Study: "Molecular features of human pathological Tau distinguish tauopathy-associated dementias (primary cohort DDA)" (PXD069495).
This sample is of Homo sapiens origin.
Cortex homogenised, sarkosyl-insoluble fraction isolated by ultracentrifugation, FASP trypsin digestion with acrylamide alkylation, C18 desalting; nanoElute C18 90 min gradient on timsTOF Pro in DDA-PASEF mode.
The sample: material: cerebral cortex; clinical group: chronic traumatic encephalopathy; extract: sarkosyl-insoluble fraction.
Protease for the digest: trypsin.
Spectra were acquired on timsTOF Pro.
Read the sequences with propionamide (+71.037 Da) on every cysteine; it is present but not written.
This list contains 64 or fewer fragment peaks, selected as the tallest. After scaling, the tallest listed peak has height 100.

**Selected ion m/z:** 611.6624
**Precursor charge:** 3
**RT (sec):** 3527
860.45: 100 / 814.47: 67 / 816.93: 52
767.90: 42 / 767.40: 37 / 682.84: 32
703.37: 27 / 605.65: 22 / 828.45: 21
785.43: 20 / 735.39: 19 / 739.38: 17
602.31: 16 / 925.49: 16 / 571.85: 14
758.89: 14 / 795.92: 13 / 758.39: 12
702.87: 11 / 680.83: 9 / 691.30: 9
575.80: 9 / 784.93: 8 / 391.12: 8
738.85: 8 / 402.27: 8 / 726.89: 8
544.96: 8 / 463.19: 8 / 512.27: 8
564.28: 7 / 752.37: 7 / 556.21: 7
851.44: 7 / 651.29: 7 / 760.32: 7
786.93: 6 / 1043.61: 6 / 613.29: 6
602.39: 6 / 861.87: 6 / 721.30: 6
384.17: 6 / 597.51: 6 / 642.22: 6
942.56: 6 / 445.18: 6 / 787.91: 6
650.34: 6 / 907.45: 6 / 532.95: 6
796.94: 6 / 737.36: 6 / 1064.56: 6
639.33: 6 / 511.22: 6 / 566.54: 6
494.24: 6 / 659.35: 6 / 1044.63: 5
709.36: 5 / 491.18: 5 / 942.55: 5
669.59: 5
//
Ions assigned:
402.27,y4
602.39,y6
814.47,y8
942.56,y9
1043.61,y10
571.85,y11²⁺
702.87,y13²⁺
767.40,y14²⁺
816.93,y15²⁺
544.96,y15³⁺
860.45,y16²⁺
691.30,b6
735.39,y14-CH4SO²⁺
758.39,y14-H2O²⁺
758.89,y14-NH3²⁺
784.93,y15-CH4SO²⁺
828.45,y16-CH4SO²⁺
851.44,y16-H2O²⁺
512.27,b5-CH4SO
463.19,internal SVEM(ox)
491.18,internal VEM(ox)D
767.90,y14²⁺ iso1
Sequences that fit:
  ISVEM(ox)DVTKPDLSAALK (0.99)
PTMs: oxidation on M5
Protein's organism: Homo sapiens
Observed mass: 1831.965 Da
Order not fixed by the main ion series: M5-D6, P10-D11, L12-S13, A14-K17